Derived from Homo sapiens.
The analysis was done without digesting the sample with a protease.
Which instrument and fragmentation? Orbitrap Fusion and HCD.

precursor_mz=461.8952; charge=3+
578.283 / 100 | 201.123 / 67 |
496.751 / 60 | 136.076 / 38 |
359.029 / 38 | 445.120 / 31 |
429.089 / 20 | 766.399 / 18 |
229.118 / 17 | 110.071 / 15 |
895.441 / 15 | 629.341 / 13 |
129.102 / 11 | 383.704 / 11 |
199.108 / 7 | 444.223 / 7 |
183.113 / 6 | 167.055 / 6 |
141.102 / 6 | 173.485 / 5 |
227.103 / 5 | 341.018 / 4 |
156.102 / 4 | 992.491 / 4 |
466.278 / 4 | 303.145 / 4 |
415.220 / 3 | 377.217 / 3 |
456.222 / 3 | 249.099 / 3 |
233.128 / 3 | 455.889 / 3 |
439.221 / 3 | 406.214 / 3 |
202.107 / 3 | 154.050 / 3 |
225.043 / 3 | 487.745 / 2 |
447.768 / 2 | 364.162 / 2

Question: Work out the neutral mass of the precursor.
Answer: 1382.664 Da; that is (m/z − 1.00728) times 3.

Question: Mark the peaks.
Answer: imm. H 110.071 | imm. Y 136.076 | int PE-CO 199.108 | a2 201.123 | int PE 227.103 | b2 229.118 | int PEH 364.162 | y5++ 383.704 | y6-H2O++ 439.221 | prec-H2O+++ 455.889 | prec-NH3+++ 456.222 | y3 466.278 | y7-H2O++ 487.745 | y7++ 496.751 | y8++ 578.283 | y4 629.341 | y5 766.399 | y6 895.441 | y7 992.491

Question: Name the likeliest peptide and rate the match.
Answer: DLYPEHYRKY
Assignment confidence: 0.99
Not ruled out: n/a

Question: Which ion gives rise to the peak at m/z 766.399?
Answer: m/z 766.399 is labelled y5, which refers to the last 5 residues (HYRKY), charge 1+.

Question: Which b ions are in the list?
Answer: b2.

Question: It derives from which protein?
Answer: DNA (cytosine-5)-methyltransferase 1 (DNMT1, P26358), residues 967 to 976.

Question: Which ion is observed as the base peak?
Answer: The ion at m/z 578.283 is y8++, corresponding to the last 8 residues (YPEHYRKY), charge 2+.